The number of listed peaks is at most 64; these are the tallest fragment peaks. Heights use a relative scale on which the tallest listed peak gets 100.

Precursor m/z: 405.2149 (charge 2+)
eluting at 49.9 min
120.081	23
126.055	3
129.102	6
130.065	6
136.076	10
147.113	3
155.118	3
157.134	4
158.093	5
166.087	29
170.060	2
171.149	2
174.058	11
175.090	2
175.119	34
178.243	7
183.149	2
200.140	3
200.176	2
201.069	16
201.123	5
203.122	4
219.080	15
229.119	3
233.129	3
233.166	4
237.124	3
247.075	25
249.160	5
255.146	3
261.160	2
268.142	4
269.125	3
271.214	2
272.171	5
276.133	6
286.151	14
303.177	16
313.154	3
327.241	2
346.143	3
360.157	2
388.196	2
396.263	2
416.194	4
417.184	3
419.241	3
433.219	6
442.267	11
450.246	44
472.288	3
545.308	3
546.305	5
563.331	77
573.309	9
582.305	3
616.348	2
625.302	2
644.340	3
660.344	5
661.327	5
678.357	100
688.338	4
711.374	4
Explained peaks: 166.087 y1, 237.124 y2, 327.241 b3, 442.267 b4, 573.309 b5, 644.340 b6, 200.176 a2, 616.348 a6, 120.081 imm F
Sequence: KVVDMAF (outside chance)

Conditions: Sampled organism(s): Moorella thermoacetica ATCC 39073. Experimental condition: strain: ATCC 39073. Digest: trypsin. Mass spectrometer Orbitrap Fusion Lumos, fragmentation HCD.